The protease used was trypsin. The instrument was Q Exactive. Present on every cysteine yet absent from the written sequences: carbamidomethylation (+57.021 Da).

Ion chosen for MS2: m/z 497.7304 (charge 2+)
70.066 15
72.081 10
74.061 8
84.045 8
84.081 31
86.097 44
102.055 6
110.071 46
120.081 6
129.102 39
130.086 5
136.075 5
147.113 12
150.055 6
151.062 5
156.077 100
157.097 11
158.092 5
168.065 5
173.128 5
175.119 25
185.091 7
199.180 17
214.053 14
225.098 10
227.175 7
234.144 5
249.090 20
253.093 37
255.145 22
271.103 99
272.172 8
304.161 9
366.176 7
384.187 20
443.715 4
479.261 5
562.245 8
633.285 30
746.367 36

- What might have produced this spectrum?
  TM(ox)IAEEER
Est. probability: 0.99

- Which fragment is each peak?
  y1	175.12
y2	304.16
y5	633.29
y6	746.37
b2	249.09
y1-NH3	158.09
b2-CH4SO	185.09
a1	74.06
imm. E-H2O	84.05
imm. L/I	86.10
imm. E	102.06

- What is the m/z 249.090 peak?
  Assignment for m/z 249.090: b2, i.e. the first 2 residues (TM), charge 1+.